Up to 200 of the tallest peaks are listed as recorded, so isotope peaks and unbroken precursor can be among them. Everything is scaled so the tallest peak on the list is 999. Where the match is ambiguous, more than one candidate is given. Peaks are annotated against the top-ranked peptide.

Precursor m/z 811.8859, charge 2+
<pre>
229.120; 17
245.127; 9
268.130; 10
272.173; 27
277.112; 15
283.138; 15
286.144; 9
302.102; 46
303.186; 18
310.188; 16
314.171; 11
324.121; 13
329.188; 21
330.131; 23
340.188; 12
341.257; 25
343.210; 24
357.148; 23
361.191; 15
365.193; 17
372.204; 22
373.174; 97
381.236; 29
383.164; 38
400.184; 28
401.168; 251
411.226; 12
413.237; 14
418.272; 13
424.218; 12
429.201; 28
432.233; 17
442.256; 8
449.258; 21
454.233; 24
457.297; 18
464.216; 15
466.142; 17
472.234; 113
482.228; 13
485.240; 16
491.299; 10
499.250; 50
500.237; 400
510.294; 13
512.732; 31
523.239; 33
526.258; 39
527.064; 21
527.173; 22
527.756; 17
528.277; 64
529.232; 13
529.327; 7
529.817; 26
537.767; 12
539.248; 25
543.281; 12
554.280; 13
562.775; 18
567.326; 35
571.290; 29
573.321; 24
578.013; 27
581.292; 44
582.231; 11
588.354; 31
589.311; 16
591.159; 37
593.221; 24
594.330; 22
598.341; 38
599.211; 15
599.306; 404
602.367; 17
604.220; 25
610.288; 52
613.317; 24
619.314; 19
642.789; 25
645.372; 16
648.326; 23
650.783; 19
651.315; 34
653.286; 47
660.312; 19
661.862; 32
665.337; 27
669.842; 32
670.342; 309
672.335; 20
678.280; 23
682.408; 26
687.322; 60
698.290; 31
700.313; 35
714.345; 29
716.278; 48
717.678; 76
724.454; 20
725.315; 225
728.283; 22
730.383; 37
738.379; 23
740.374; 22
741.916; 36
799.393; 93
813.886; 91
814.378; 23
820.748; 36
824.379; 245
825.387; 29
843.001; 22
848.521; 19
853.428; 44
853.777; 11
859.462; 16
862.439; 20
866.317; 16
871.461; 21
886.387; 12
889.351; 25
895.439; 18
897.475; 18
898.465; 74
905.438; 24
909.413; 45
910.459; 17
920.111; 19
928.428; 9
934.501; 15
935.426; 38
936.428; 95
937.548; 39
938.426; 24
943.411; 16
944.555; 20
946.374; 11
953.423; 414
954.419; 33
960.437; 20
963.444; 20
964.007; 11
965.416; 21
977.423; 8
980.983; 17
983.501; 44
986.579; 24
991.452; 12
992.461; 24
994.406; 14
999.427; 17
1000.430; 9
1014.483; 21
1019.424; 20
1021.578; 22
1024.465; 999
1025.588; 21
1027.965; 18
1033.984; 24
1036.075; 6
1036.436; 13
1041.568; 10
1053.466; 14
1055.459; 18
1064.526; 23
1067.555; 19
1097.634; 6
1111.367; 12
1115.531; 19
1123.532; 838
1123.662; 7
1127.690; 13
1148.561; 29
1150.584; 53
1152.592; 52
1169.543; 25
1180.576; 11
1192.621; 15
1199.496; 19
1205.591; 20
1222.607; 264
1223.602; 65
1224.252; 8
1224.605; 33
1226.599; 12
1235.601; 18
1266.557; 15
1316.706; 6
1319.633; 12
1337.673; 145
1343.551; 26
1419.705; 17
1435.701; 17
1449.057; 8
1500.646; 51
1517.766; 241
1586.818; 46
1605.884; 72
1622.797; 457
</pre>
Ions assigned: 229.12 is int(EV), 302.10 is b(3)+, 314.17 is int(N(+0.98)VV), 330.13 is int(DN(+0.98)V), 373.17 is a(4)+, 383.16 is b(4)-H2O+, 401.17 is b(4)+, 424.22 is y(3)+, 429.20 is int(DN(+0.98)VV), 482.23 is b(5)-H2O+, 500.24 is b(5)+, 512.73 is y(9)++, 539.25 is y(4)+, 581.29 is b(6)-H2O+, 599.31 is b(6)+, 610.29 is y(5)+, 670.34 is b(7)+, 725.32 is y(6)+, 799.39 is b(8)+, 824.38 is y(7)+, 825.39 is y(7)+ isotope, 898.47 is b(9)+, 935.43 is y(8)-H2O+, 953.42 is y(8)+, 954.42 is y(8)+ isotope, 1024.47 is y(9)+, 1123.53 is y(10)+, 1205.59 is y(11)-NH3+, 1222.61 is y(11)+, 1223.60 is y(11)+ isotope, 1224.61 is y(11)+ 2nd isotope
Likeliest peptide: ADN(+0.98)VVVAEVDADNYK (95%)
Mods: deamidation on N3; Molecular formula: C69H107N17O28; Mass error: +6.2 ppm; Precursor neutral mass: 1621.757 Da; Stretches of unproven order: A1-N3, N13-K15

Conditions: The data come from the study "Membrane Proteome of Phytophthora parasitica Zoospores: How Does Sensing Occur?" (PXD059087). The sample derives from Phytophthora nicotianae. Conditions of this sample: material: zoospore flagella membrane fraction; time: zoospore stage; medium: V8 liquid medium, then 2% water agar for 7 days, zoospores released in water; extract: membrane-enriched (Mem-PER), SDS-PAGE gel band in-gel tryptic digest. The peptides result from digestion with trypsin. For these measurements the instrument was timsTOF Pro.